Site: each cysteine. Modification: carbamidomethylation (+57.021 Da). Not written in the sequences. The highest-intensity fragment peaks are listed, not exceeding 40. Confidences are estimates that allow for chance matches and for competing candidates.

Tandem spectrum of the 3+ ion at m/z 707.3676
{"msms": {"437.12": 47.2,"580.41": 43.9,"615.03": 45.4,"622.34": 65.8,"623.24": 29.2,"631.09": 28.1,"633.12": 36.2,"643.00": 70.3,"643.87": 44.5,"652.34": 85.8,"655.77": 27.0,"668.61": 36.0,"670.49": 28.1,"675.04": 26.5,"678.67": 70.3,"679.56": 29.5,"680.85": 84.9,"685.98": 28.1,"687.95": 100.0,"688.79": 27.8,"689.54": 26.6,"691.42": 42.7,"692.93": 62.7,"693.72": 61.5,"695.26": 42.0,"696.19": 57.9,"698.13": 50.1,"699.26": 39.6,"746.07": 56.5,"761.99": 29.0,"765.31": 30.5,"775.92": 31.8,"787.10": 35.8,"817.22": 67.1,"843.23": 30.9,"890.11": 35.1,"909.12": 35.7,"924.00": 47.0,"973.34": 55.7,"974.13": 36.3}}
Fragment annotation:
631.09,y5
652.34,b12^2+
675.04,b6-18
687.95,b13^2+
746.07,y6
761.99,y14-18^2+
817.22,y7
924.00,b17^2+
973.34,b18^2+
Top candidate: LSYSEIAAQLNLADEDLVR (prob. 90%)
Mods: none; Elemental formula: C92H150N24O33; Precursor mass error: +0.6 ppm; Bond coverage: 5 of 18; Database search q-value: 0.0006

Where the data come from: The proteins were cleaved with trypsin. Acquired with CID fragmentation. MS2 resolution: low (0.5 m/z tolerance).